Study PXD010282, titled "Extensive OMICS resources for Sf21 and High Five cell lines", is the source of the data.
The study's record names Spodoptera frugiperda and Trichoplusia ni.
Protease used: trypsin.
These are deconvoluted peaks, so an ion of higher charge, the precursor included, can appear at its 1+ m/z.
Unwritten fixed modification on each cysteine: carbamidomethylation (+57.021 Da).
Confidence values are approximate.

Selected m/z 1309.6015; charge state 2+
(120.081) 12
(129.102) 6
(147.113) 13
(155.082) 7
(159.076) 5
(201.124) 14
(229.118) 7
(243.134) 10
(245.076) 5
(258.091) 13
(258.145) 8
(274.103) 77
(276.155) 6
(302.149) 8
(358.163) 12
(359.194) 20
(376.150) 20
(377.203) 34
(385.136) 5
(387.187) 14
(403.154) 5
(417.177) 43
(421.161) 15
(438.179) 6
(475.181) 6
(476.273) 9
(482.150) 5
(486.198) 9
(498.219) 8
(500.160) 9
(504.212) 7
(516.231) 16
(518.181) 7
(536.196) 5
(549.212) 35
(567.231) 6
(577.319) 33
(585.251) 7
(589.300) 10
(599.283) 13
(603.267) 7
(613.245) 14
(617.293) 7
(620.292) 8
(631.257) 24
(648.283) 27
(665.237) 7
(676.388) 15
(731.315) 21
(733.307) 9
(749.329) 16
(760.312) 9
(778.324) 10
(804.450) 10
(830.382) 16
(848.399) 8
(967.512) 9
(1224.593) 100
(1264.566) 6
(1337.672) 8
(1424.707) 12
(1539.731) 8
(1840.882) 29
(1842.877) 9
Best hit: TGDIEDFPGFDSLPCYQVTVTEK
Confidence in the match: 99%
Could also be: -
Modified residues: only the fixed ones
Monoisotopic mass: 2617.1894 Da
Matched intensity: 77%
Bond coverage: 18 of 22
Residues the ladder does not order: T1-G2, P8-F10, P14-C15
Annotated peaks:
(120.081) 12 <F immonium>
(129.102) 6 <y1-H2O>
(147.113) 13 <y1>
(155.082) 7 <internal PG>
(159.076) 5 <b2>
(201.124) 14 <internal SL>
(229.118) 7 <internal DI>
(243.134) 10 <internal IE>
(245.076) 5 <internal ED>
(258.091) 13 <internal PC>
(258.145) 8 <y2-H2O>
(274.103) 77 <b3>
(276.155) 6 <y2>
(302.149) 8 <internal FPG>
(358.163) 12 <internal DIE>
(359.194) 20 <y3-H2O>
(376.150) 20 <none>
(377.203) 34 <y3>
(385.136) 5 <none>
(387.187) 14 <b4>
(403.154) 5 <none>
(417.177) 43 <internal DFPG>
(421.161) 15 <none>
(438.179) 6 <none>
(475.181) 6 <none>
(476.273) 9 <y4>
(482.150) 5 <none>
(486.198) 9 <none>
(498.219) 8 <b5-H2O>
(500.160) 9 <none>
(504.212) 7 <internal PGFDS>
(516.231) 16 <b5>
(518.181) 7 <none>
(536.196) 5 <none>
(549.212) 35 <internal PCYQ>
(567.231) 6 <none>
(577.319) 33 <y5>
(585.251) 7 <none>
(589.300) 10 <none>
(599.283) 13 <none>
(603.267) 7 <none>
(613.245) 14 <b6-H2O>
(617.293) 7 <internal PGFDSL>
(620.292) 8 <none>
(631.257) 24 <b6>
(648.283) 27 <internal PCYQV>
(665.237) 7 <none>
(676.388) 15 <y6>
(731.315) 21 <none>
(733.307) 9 <none>
(749.329) 16 <internal PCYQVT>
(760.312) 9 <b7-H2O>
(778.324) 10 <b7>
(804.450) 10 <y7>
(830.382) 16 <none>
(848.399) 8 <none>
(967.512) 9 <y8>
(1224.593) 100 <y10>
(1264.566) 6 <none>
(1337.672) 8 <y11>
(1424.707) 12 <y12>
(1539.731) 8 <y13>
(1840.882) 29 <y16>
(1842.877) 9 <none>